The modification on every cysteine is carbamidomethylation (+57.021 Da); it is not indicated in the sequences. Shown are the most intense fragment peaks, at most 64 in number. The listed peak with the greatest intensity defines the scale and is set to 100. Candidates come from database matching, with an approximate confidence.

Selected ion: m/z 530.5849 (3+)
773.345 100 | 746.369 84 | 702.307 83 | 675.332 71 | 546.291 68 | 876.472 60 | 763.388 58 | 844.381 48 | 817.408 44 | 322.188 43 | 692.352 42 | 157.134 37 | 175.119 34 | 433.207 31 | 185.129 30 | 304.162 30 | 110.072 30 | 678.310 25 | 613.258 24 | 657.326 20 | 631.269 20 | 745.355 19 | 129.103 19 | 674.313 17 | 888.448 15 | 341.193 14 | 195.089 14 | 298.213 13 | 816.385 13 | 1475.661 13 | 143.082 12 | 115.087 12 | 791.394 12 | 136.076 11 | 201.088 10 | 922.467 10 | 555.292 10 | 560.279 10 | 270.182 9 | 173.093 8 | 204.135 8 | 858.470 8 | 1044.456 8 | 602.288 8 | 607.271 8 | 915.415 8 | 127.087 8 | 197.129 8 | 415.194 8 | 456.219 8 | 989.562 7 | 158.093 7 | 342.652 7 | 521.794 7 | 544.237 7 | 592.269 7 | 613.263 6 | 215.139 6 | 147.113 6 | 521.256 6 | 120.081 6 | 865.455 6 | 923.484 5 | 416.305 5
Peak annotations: 175.119 [y1+] | 304.162 [y2+] | 433.207 [y3+] | 546.291 [y4+] | 675.332 [y5+] | 746.369 [y6+] | 817.408 [y7+] | 888.448 [y8+] | 415.194 [b3+] | 544.237 [b4+] | 631.269 [b5+] | 702.307 [b6+] | 773.345 [b7+] | 844.381 [b8+] | 915.415 [b9+] | 1044.456 [b10+] | 158.093 [y1-NH3+] | 657.326 [y5-H2O+] | 613.258 [b5-H2O+] | 342.652 [b6-H2O++] | 674.313 [a6+] | 816.385 [a8+] | 115.087 [internal AA-CO] | 143.082 [internal AA] | 173.093 [internal AE-CO] | 201.088 [internal AE]
Top hit: REEESAAAAEIEER
Confidence in the match: firm
Error: -0.0 ppm
Share of listed intensity explained: 57%
Bond coverage: 11 of 13
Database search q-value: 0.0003
Protein match: DNA-binding protein (hns, A0A144I9W2)
Order not fixed by the main ion series: R1-E3

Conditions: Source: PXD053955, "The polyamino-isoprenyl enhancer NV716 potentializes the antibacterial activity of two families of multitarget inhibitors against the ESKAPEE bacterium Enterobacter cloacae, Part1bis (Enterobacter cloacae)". The sample was sourced from Enterobacter cloacae. Experimental condition: strain: ATCC 23355; material: cell lysate; extract: streptavidin enrichment of click-labelled proteins. Enzyme: trypsin. Instrument | Q Exactive Plus. Peaks come from MaxQuant's processed lists, in which most multiply charged fragments are given as 1+.